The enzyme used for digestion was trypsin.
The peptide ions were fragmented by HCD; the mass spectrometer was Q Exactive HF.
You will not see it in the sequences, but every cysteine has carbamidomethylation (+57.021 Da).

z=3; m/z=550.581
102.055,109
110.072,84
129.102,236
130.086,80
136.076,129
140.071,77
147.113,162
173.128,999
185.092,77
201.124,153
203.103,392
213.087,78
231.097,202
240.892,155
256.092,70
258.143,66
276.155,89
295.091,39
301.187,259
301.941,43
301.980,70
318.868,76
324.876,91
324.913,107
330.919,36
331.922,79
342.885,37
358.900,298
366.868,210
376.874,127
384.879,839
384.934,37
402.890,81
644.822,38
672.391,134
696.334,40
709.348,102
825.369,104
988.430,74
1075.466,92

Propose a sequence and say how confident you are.
TVGSETSYEEEHPGK
Confidence in the match: near certain, 99%

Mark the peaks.
  147.113 y1
  301.187 y3
  696.334 y6
  988.430 y8
  1075.466 y9
  201.124 b2
  258.143 b3
  825.369 b8
  129.102 y1-H2O
  130.086 y1-NH3
  173.128 a2
  102.055 imm E
  110.072 imm H
  136.076 imm Y